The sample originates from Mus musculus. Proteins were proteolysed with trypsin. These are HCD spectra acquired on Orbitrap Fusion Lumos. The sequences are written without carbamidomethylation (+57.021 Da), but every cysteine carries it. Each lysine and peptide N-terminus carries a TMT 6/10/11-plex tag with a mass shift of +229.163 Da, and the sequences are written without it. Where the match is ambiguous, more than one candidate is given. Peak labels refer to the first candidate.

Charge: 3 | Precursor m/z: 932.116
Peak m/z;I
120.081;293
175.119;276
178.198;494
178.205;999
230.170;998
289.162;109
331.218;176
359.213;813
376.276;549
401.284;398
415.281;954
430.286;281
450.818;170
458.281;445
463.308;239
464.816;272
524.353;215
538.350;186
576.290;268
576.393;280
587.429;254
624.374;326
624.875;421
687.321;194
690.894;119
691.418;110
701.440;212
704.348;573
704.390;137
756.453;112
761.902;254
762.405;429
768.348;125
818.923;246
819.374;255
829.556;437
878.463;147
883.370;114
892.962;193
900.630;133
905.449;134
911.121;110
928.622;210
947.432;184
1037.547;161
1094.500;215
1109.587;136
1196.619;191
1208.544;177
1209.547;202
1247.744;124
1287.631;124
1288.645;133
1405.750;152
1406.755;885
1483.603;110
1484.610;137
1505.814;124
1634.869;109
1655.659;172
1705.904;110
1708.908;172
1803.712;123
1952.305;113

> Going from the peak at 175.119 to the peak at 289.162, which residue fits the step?
Gap: 114.043 | Match: asparagine (N) | Residue mass: 114.043

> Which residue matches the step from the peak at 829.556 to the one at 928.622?
Observed 99.066, residue mass 99.068, matched to valine (V).

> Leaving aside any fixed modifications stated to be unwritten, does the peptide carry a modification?
Reportable modification: yes; oxidation on M17.

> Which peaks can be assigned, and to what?
y1 +R: 175.119
y2 +N: 289.162
y6: 768.348
y7 +D: 883.370
b1 +K: 587.429
b3 +LE: 829.556
b3^2+: 415.281
b4 +V: 928.622
b4^2+: 464.816
b5^2+ +F: 538.350
b7 +GD: 1247.744
b7^2+: 624.374
b8^2+ +C: 704.390
b9^2+ +D: 761.902
b10^2+ +N: 818.923
y5-CH4SO: 576.290
y6-CH4SO: 704.348
y7-CH4SO: 819.374
y8-CH4SO: 947.432
y9-CH4SO: 1094.500
y10-CH4SO: 1208.544
y12-CH4SO: 1483.603
y14-CH4SO: 1655.659
a4: 900.630
F immonium: 120.081
whole tag: 230.170
b7^2+ isotope: 624.875
b9^2+ isotope: 762.405
y10-CH4SO isotope: 1209.547
y12-CH4SO isotope: 1484.610

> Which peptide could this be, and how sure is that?
KLEVFGDCDNFQDQGFM(ox)NR - 99%

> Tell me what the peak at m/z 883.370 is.
Ion: y7. m/z: 883.370. Corresponds to the last 7 residues (DQGFMNR), charge 1+.

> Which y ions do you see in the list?
y1, y2, y6 and y7.

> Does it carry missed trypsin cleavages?
It contains 1, located after K1.